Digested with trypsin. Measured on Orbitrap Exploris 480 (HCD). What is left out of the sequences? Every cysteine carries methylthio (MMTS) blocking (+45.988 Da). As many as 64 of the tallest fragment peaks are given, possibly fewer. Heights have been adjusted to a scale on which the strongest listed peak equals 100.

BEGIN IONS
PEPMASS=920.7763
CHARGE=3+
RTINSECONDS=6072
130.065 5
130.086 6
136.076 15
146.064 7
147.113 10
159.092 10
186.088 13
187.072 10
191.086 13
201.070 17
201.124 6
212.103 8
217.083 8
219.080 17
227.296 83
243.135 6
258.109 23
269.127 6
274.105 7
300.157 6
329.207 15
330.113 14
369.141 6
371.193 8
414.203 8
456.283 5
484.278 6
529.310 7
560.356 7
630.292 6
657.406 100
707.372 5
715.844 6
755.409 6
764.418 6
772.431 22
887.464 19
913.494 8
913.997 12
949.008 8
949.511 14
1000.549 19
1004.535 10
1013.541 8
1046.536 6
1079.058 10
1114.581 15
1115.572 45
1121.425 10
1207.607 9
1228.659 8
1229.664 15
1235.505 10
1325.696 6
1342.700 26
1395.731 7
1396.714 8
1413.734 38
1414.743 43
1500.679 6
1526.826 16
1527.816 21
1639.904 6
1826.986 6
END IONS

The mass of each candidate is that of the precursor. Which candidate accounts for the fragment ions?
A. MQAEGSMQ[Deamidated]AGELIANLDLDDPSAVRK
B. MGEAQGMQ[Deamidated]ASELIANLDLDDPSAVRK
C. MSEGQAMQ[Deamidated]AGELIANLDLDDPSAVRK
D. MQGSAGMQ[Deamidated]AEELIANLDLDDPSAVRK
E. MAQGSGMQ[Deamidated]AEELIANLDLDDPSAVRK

Choose C, MSEGQAMQ[Deamidated]AGELIANLDLDDPSAVRK. A count of matched b and y ions gives 19 for A, 15 for B, 21 for C, 16 for D and 16 for E.

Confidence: highly likely
Annotated peaks: {"130.086": "y1-NH3", "147.113": "y1", "186.088": "int(GQ)", "187.072": "int(EG)", "191.086": "a2", "201.070": "b2-H2O", "217.083": "int(SE)", "219.080": "b2", "243.135": "int(EL)", "258.109": "int(Q[Deamidated]AG)", "274.105": "int(SEG)", "300.157": "int(GEL)", "329.207": "y6++", "330.113": "b3-H2O", "371.193": "int(AGEL)", "414.203": "int(ANLD)", "560.356": "y5", "657.406": "y6", "707.372": "y13++", "755.409": "y7-NH3", "772.431": "y7", "887.464": "y8", "913.494": "y17++", "913.997": "y17++ M+1", "949.008": "y18++", "949.511": "y18++ M+1", "1000.549": "y9", "1004.535": "y19-H2O++", "1013.541": "y19++", "1079.058": "y20++", "1114.581": "y21++", "1115.572": "y10", "1121.425": "b11", "1228.659": "y11", "1342.700": "y12", "1395.731": "y13-H2O", "1396.714": "y13-NH3", "1413.734": "y13", "1414.743": "y13 M+1", "1526.826": "y14", "1639.904": "y15"}